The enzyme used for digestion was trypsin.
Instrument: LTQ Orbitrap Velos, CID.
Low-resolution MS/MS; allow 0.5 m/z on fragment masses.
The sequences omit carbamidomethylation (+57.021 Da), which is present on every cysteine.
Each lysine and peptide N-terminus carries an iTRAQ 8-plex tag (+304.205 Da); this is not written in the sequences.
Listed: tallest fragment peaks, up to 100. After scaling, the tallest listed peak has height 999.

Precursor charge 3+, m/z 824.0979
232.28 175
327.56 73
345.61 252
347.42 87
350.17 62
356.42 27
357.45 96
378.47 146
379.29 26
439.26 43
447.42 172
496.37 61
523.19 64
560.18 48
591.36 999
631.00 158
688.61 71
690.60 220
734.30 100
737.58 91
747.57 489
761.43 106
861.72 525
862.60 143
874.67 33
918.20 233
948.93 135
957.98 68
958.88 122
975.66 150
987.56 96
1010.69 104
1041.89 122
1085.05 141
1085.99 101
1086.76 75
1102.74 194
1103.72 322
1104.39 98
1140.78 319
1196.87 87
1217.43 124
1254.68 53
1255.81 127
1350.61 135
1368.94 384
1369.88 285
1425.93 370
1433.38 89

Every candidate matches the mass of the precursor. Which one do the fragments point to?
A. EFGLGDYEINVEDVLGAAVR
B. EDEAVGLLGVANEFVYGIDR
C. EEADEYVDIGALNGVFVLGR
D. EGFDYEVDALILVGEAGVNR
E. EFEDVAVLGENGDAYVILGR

Answer: C
Match counts for b and y ions: 3 for A, 1 for B, 13 for C, 2 for D and 3 for E.

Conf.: very high, 99%
What each peak is: 232.28 -> y(2), 327.56 -> y(3)-H2O, 345.61 -> y(3), 591.36 -> y(5), 690.60 -> y(6), 747.57 -> y(7), 861.72 -> y(8), 1041.89 -> b(6), 1102.74 -> y(11), 1140.78 -> b(7), 1255.81 -> b(8), 1368.94 -> b(9), 1369.88 -> b(9) M+1, 1425.93 -> b(10)